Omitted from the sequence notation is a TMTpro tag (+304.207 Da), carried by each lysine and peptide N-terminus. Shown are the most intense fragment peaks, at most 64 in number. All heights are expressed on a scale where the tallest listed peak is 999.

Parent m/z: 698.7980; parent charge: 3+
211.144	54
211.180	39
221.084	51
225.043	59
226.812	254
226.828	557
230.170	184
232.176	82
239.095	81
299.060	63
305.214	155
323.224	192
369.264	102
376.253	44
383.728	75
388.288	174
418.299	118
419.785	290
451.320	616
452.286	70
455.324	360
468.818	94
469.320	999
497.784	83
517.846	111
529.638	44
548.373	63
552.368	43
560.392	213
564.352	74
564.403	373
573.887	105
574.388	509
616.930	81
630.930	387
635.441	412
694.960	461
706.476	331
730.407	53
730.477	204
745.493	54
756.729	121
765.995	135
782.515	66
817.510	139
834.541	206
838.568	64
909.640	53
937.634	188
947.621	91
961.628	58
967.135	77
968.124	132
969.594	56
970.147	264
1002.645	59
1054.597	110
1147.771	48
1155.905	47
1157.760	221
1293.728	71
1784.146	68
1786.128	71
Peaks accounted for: PL internal 211.14; intact tag 305.21; b1++ 369.26; b2++ 419.79; y1+ 451.32; PLIQ internal 452.29; b3++ 469.32; b4++ 517.85; y2+ 564.40; b5++ 574.39; b6++ 630.93; y3+ 635.44; b7++ 694.96; y4+ 706.48; b8++ 730.48; b9++ 766.00; y5-NH3+ 817.51; y5+ 834.54; b2+ 838.57; a3+ 909.64; b3+ 937.63; y6+ 947.62; b5+ 1147.77; y8+ 1157.76
Top candidate: KTVPLIQAALK - high, 99%
Mods: only the fixed ones; Calculated mass: 2093.3758 Da; Precursor mass error: -1.7 ppm; Bond coverage: 10 of 10

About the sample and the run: Cleaved with trypsin. Measured on Orbitrap Fusion Lumos.